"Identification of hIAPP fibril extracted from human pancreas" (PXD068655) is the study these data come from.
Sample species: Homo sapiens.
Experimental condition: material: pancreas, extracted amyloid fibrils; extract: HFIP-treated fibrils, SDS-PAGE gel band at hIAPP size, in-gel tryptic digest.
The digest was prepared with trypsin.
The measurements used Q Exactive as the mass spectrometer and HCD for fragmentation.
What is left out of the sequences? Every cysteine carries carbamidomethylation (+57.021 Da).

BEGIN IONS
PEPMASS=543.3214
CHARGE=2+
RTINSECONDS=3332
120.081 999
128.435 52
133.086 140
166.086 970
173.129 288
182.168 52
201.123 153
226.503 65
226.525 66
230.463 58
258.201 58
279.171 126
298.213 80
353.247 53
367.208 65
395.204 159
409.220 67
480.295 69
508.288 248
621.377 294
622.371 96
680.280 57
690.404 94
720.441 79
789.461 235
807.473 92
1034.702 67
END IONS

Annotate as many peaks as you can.
- 120.081: immonium F
- 166.086: y1
- 621.377: b6
- 173.129: a2
- 508.288: b5
- 789.461: b8-H2O
- 395.204: b4
- 201.123: b2
- 279.171: y2
- 807.473: b8
- 720.441: b7
- 480.295: a5
- 409.220: internal TGHI
- 367.208: a4

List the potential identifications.
1) VTGHILVSLF: very high

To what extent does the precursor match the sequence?
Using the theoretical m/z of 543.3213, one obtains an error of +0.2 ppm.

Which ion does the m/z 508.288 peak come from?
m/z 508.288 is labelled b5, which refers to the first 5 residues (VTGHI), charge 1+.